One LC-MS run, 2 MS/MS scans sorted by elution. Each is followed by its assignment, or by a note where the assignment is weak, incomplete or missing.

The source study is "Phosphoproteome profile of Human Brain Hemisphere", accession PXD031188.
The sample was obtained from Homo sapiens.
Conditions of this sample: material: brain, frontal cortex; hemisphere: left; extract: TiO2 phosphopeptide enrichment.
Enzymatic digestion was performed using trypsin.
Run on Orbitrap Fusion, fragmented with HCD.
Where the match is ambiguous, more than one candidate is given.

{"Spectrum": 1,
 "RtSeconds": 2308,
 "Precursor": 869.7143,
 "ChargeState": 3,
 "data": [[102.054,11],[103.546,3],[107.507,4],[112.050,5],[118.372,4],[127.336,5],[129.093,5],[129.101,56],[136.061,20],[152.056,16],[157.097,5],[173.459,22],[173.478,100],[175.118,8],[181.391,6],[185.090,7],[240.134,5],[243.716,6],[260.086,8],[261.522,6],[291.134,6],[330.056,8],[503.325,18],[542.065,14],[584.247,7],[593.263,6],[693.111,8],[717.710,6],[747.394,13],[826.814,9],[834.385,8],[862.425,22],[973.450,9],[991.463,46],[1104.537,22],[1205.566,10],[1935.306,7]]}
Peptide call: SDGVKESSES(ph)TNTTIEDEDTKVR, outside chance; SDGVKES(ph)SESTNTTIEDEDTKVR, outside chance; SDGVKESS(ph)ESTNTTIEDEDTKVR, outside chance; SDGVKESSEST(ph)NTTIEDEDTKVR, outside chance
The fragments leave the site open.
Ions assigned, taking the likeliest candidate:
175.118  y1
503.325  y4
747.394  y6
862.425  y7
991.463  y8
1104.537  y9
260.086  b3
973.450  y8-H2O
102.054  Imm-E

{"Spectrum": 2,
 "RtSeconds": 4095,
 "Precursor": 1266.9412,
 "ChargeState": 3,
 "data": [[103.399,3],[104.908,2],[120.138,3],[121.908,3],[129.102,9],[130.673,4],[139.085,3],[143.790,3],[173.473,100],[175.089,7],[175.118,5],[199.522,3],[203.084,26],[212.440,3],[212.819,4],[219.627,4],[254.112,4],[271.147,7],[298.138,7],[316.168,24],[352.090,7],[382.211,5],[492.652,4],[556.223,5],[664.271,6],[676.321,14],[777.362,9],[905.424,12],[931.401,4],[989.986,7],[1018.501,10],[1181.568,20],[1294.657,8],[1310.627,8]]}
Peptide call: AMIVPSS(ph)PSKTPEEVSTPAEEEKLYLQTPTSSER, uncertain; AMIVPSSPSKT(ph)PEEVSTPAEEEKLYLQTPTSSER, outside chance; AMIVPS(ph)SPSKTPEEVSTPAEEEKLYLQTPTSSER, outside chance; AMIVPSSPS(ph)KTPEEVSTPAEEEKLYLQTPTSSER, outside chance
The fragments leave the site open.
Ions assigned, taking the likeliest candidate:
175.118  y1
676.321  y6
777.362  y7
905.424  y8
1018.501  y9
1181.568  y10
1294.657  y11
1310.627  y23²⁺
203.084  b2
316.168  b3
175.089  a2
298.138  internal PAE
352.090  internal PSS(ph)
556.223  internal PAEEE